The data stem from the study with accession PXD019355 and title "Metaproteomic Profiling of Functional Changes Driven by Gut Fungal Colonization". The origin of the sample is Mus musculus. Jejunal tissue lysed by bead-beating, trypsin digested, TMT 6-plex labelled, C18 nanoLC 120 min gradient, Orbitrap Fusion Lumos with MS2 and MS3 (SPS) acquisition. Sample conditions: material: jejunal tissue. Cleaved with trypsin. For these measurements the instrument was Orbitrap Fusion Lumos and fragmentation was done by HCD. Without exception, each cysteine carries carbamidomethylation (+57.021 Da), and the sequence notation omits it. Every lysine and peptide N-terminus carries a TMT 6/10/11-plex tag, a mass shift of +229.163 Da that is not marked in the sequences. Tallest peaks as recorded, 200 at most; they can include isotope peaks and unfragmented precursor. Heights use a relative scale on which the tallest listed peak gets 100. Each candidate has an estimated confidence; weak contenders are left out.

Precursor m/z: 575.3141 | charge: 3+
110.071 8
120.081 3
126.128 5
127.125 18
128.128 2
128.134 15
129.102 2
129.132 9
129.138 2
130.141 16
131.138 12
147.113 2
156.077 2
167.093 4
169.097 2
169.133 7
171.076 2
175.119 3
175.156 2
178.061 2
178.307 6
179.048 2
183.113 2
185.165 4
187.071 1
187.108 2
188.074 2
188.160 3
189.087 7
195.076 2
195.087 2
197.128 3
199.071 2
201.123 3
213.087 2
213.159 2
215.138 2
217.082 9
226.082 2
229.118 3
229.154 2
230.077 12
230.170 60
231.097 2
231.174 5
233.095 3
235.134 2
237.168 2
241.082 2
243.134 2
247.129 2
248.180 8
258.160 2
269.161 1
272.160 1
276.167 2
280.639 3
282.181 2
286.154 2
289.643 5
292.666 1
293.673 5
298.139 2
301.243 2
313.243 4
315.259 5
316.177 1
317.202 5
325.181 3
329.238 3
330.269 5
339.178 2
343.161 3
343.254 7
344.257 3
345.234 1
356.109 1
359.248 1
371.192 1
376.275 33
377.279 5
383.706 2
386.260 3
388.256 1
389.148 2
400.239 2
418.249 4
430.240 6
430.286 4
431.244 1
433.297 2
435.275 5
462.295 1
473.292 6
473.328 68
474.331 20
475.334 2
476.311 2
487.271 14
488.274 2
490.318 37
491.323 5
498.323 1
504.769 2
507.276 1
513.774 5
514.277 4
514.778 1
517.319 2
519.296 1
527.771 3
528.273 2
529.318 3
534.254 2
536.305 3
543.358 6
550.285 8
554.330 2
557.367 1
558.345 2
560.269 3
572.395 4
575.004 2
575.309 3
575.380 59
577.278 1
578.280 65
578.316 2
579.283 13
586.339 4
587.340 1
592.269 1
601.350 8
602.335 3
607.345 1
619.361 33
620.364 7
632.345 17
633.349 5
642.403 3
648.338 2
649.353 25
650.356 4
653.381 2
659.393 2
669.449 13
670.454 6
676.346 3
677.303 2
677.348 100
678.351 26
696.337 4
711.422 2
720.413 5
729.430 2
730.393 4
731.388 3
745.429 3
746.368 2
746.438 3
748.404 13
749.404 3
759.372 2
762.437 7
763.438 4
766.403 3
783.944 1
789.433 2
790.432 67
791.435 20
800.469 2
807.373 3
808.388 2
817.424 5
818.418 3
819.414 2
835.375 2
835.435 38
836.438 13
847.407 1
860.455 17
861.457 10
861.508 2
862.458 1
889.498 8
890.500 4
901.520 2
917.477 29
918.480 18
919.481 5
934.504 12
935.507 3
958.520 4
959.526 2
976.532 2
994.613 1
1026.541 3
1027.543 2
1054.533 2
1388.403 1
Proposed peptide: STCVLVSEENK
Confidence in the match: 0.99
PTMs: only the fixed ones
Chemical formula: C67[13C]8H128N16[15N]2O25S
Monoisotopic mass: 1722.9228 Da
Precursor mass error: -1.3 ppm
Matched intensity: 59%
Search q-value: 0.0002
Source protein: Fructose-1,6-bisphosphatase isozyme 2 (Fbp2, P70695)
Position in protein: 91-101
Taxon: Mus musculus
Residues the ladder does not order: none
Fragment assignments: y1 at 376.275 | y2 at 490.318 | y3 at 619.361 | y4 at 748.404 | y5 at 835.435 | y6 at 934.504 | b1 at 317.202 | b2 at 418.249 | b3 at 578.280 | b4 at 677.348 | b5 at 790.432 | b6 at 889.498 | b7 at 976.532 | y1-NH3 at 359.248 | y2-NH3 at 473.292 | y3-H2O at 601.350 | y3-NH3 at 602.335 | y4-H2O at 730.393 | y5-H2O at 817.424 | y6-NH3 at 917.477 | b2-H2O at 400.239 | b3-H2O at 560.269 | b7-H2O at 958.520 | a3 at 550.285 | a4 at 649.353 | a5 at 762.437 | a6 at 861.508 | internal VS-H2O at 169.097 | internal VL-CO at 185.165 | internal VS at 187.108 | internal SE-CO at 189.087 | internal SE-H2O at 199.071 | internal VL at 213.159 | internal SE at 217.082 | tag ion at 230.170 | reporter ion at 126.128 | reporter ion at 127.125 | reporter ion at 128.128 | reporter ion at 128.134 | reporter ion at 129.132 | reporter ion at 129.138 | reporter ion at 130.141 | reporter ion at 131.138 | tag ion 13C at 231.174 | y1 13C at 377.279 | y2 13C at 491.323 | b3 13C at 579.283 | y3 13C at 620.364 | a4 13C at 650.356 | b4 13C at 678.351 | y4 13C at 749.404 | a5 13C at 763.438 | b5 13C at 791.435 | y5 13C at 836.438 | b6 13C at 890.500 | y6-NH3 13C at 918.480 | y6-NH3 13C2 at 919.481 | y6 13C at 935.507 | b7-H2O 13C at 959.526